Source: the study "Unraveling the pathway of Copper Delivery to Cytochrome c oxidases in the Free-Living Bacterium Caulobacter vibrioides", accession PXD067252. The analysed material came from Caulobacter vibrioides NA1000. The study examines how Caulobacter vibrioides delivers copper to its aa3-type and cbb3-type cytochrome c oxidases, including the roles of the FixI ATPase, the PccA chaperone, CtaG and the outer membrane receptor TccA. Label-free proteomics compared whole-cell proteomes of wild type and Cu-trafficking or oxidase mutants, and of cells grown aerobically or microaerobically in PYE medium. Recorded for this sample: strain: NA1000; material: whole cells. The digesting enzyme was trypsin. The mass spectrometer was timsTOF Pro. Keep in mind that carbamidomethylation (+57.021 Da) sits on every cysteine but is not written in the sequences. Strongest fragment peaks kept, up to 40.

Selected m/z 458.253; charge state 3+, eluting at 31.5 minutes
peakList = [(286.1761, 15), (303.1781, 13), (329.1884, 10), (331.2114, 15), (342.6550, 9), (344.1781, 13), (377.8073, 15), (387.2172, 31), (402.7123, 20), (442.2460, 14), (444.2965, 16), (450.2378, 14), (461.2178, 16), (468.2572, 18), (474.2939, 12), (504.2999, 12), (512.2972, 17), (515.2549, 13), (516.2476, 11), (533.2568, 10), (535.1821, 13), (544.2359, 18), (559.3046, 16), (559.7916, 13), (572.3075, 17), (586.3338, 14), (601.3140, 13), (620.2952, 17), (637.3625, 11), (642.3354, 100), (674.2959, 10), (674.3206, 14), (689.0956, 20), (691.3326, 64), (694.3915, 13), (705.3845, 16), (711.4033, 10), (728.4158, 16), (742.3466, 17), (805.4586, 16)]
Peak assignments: y5 = 620.30 | y6 +A = 691.33 | y7^2 +L = 402.71 | y10^2 +AEL = 559.30 | y4-H2O = 515.25 | y4-NH3 = 516.25 | y6-NH3 = 674.32
ID: ALAAELLASDKDR [90%]
Modifications: none; Molecular formula: C58H101N17O21; Intensity explained: 21%; Backbone bonds with an ion: 4 of 12; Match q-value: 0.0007; Source protein: Para-aminobenzoate synthetase component I (CCNA_03048, A0A0H3CAL9); Position in protein: 356-368; Organism: Caulobacter vibrioides